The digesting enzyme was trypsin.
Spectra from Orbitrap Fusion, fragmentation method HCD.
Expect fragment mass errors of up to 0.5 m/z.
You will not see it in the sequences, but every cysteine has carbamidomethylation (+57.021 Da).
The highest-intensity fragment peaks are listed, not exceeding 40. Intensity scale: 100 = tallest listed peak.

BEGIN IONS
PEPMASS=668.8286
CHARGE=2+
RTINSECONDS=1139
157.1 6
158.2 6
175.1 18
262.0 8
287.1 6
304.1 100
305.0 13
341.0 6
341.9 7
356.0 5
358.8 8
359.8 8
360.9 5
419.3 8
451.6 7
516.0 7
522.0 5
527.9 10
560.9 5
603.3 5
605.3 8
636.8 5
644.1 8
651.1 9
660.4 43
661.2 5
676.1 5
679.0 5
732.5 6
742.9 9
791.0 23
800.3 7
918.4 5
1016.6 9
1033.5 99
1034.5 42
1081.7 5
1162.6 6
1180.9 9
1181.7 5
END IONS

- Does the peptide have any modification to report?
  None to report.

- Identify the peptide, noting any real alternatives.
  RVIYAEGEDER (confidence 0.99)

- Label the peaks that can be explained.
  175.1 [y1 +R], 304.1 [y2 +E], 419.3 [y3 +D], 605.3 [y5 +GE], 603.3 [b5], 732.5 [b6 +E], 918.4 [b8 +GE], 1033.5 [b9 +D], 157.1 [y1-H2O], 287.1 [y2-NH3], 1016.6 [b9-NH3], 1034.5 [b9+i]

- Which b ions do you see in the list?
  b5, b6, b8 and b9.